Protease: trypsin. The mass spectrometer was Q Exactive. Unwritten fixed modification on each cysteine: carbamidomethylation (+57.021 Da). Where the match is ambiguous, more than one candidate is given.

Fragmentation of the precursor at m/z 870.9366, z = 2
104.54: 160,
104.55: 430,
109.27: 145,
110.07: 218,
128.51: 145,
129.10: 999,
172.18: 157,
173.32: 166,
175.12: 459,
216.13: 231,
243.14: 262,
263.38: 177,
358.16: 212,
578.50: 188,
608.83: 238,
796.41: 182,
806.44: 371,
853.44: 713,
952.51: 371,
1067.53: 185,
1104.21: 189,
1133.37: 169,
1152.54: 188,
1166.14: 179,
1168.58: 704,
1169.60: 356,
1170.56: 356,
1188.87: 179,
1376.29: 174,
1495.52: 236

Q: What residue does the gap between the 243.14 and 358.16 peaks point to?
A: The residue mass of aspartate (D) is 115.03, which matches the gap of 115.02.

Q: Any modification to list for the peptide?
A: Negative.

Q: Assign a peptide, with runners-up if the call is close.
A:
* LEDSKTDVGWGHQIR (high, 99%)

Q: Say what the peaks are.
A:
- 110.07: imm H
- 175.12: y1
- 216.13: int SK
- 243.14: b2
- 358.16: b3
- 796.41: y6
- 853.44: y7
- 952.51: y8
- 1067.53: y9
- 1168.58: y10
- 1170.56: b11-H2O

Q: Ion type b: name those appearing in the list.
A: b2 and b3.

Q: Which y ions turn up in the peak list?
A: y1, y6, y7, y8, y9 and y10.

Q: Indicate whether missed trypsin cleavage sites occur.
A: 1, on the C-terminal side of K5.

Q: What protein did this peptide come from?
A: Peptide chain release factor 2 (prfB, Q7WK44), residues 312 to 326.